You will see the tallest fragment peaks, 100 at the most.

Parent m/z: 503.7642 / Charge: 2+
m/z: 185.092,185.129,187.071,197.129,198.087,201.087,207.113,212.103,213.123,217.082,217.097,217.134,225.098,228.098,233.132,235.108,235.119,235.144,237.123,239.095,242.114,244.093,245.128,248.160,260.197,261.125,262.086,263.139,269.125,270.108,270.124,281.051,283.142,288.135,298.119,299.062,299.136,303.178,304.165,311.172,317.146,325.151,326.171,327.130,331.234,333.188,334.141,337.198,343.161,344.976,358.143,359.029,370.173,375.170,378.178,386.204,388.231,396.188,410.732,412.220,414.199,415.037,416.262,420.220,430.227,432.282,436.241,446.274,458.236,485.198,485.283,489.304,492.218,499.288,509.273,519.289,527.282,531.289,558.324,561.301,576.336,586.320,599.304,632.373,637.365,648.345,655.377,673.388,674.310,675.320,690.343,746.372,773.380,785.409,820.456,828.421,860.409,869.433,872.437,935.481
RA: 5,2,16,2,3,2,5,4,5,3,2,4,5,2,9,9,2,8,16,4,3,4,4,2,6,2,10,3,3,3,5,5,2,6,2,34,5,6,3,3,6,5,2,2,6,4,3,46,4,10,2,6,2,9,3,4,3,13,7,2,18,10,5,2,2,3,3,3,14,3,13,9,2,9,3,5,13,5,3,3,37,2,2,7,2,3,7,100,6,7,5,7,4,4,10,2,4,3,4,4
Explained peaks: [(187.071, "b2"), (242.114, "internal PSG"), (260.197, "y2"), (317.146, "internal SGTA"), (331.234, "y3"), (334.141, "b3"), (337.198, "y7++"), (343.161, "internal PSGT"), (410.732, "y8++"), (414.199, "internal PSGTA"), (432.282, "y4"), (489.304, "y5"), (527.282, "internal PSGTAI"), (558.324, "y6-H2O"), (576.336, "y6"), (655.377, "y7-H2O"), (673.388, "y7"), (820.456, "y8"), (860.409, "b9"), (935.481, "y9")]
Candidate: ADFPSGTAIK - 0.99
Mods: none | Molecular formula: C45H71N11O15 | Calculated mass: 1005.5131 Da | Share of listed intensity explained: 43% | Bonds covered: 9 of 9 | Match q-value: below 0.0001 | Stretches of unproven order: none

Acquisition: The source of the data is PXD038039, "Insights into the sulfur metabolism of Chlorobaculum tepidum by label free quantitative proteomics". Taxon: Chlorobaculum tepidum TLS. Sample conditions: material: whole cell lysate; time: 40 hours post incubation. The enzyme used for digestion was trypsin. Note that fragmentation was by HCD.